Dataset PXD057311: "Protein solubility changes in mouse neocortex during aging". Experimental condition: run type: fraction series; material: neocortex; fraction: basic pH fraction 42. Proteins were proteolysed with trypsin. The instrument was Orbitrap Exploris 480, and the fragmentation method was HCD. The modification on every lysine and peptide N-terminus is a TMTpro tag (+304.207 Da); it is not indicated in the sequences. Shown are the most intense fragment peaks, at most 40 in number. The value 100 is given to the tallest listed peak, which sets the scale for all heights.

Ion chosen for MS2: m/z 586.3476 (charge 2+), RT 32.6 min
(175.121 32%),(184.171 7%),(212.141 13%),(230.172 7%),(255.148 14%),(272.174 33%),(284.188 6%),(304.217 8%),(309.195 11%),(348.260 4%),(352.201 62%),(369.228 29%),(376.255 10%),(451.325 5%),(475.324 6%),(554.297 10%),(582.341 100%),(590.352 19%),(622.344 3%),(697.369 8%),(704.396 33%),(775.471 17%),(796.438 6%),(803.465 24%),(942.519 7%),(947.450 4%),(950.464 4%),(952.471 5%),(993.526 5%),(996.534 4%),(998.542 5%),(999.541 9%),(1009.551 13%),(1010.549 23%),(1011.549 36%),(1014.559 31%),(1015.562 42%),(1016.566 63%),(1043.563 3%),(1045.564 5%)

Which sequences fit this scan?
AVDGGVPPR
Conf.: confident, 99%

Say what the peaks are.
175.12 (y1); 255.15 (y2-NH3); 272.17 (y2); 348.26 (a1); 352.20 (y3-NH3); 369.23 (y3); 376.26 (b1); 475.32 (b2); 582.34 (y6); 590.35 (b3); 697.37 (y7); 704.40 (b5); 775.47 (a6); 796.44 (y8); 803.47 (b6)